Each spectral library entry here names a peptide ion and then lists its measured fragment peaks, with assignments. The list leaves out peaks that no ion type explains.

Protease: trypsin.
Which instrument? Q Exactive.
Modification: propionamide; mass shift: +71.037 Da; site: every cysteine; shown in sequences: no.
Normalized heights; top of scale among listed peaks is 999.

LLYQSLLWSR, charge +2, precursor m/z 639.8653
101.07; 140 <Q immonium>
136.08; 999 <Y immonium>
159.09; 165 <W immonium>
175.12; 311 <y1>
199.18; 781 <a2>
201.12; 198 <internal SL>
227.18; 431 <b2>
262.15; 131 <y2>
292.13; 202 <internal YQ>
448.23; 250 <y3>
561.32; 265 <y4>
674.40; 220 <y5>
761.43; 823 <y6>
872.47; 178 <y7-NH3>
889.49; 563 <y7>
1052.55; 869 <y8>
1165.63; 200 <y9>
Probability correct: 0.99

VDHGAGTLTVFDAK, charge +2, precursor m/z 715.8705
110.07; 999 <H immonium>
120.08; 324 <F immonium>
129.10; 584 <y1-H2O>
130.09; 258 <y1-NH3>
147.11; 524 <y1>
195.09; 206 <internal HG>
201.12; 184 <y2-NH3>
218.15; 889 <y2>
253.09; 297 <internal DH>
333.18; 338 <y3>
352.16; 516 <b3>
409.18; 225 <b4>
480.24; 501 <y4>
579.32; 156 <y5>
608.82; 618 <y12++>
666.34; 178 <y13++>
680.36; 197 <y6>
706.86; 195 <precursor-H2O++>
834.41; 261 <b9-H2O>
852.42; 176 <b9>
933.47; 275 <b10-H2O>
1022.55; 261 <y10>
1079.57; 653 <y11>
Probability correct: 0.99

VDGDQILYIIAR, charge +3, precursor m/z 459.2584
101.07; 100 <Q immonium>
136.08; 759 <Y immonium>
173.06; 92 <internal DG>
175.12; 486 <y1>
187.11; 122 <a2>
215.10; 128 <b2>
229.13; 149 <y2-NH3>
246.16; 141 <y2>
249.16; 197 <internal LY-CO>
277.16; 214 <internal LY>
288.08; 89 <internal DGD>
301.11; 111 <internal GDQ>
342.21; 83 <y3-NH3>
359.24; 389 <y3>
387.15; 81 <b4>
416.14; 190 <internal DGDQ>
472.32; 480 <y4>
515.21; 200 <b5>
628.29; 120 <b6>
635.39; 999 <y5>
748.47; 282 <y6>
Probability correct: 0.99

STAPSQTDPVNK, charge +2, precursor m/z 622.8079
129.10; 542 <y1-H2O>
130.09; 342 <y1-NH3>
147.11; 475 <y1>
157.10; 112 <internal PS-CO>
161.09; 169 <a2>
171.08; 999 <b2-H2O>
185.09; 170 <internal PS>
189.09; 170 <b2>
242.11; 420 <b3-H2O>
261.16; 380 <y2>
311.17; 138 <internal PVN>
457.28; 990 <y4>
493.25; 679 <y9++>
528.77; 127 <y10++>
529.22; 403 <internal PSQTD>
673.35; 225 <y6>
801.42; 176 <y7>
888.44; 498 <y8>
985.50; 579 <y9>
1056.53; 101 <y10>
Probability correct: 0.99